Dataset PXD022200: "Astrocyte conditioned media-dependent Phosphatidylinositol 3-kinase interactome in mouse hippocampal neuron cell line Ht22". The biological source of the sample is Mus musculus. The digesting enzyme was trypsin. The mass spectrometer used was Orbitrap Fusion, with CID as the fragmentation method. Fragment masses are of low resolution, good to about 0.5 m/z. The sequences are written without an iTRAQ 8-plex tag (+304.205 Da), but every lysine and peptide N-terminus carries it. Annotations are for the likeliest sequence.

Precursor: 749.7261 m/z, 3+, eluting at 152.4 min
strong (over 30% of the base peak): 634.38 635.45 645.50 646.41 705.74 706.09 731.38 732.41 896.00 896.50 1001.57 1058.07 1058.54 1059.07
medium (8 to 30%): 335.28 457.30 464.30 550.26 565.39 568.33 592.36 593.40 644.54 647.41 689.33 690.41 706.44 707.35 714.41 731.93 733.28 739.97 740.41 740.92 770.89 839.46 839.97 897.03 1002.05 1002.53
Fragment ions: 457.30 y4, 690.41 b3, 714.41 b9^2+, 839.46 b11^2+, 896.00 b12^2+, 1001.57 b14^2+, 1058.07 b15^2+, 689.33 y6-H2O
Proposed sequence: EQQNAFYEILHLPNLN [good]
Mods: only the fixed ones
Mass error: -3.3 ppm
Intensity explained: 21%
Bond coverage: 6 of 15
Protein match: Immunoglobulin G-binding protein A (spa, P38507)
Residues: 219-234
Protein's organism: Staphylococcus aureus
Measured neutral mass: 2246.156 Da
Peptide ends: one end was not made by the enzyme
Residues whose order the peaks leave open: E1-Q3, N4-I9, L10-H11, P13-N14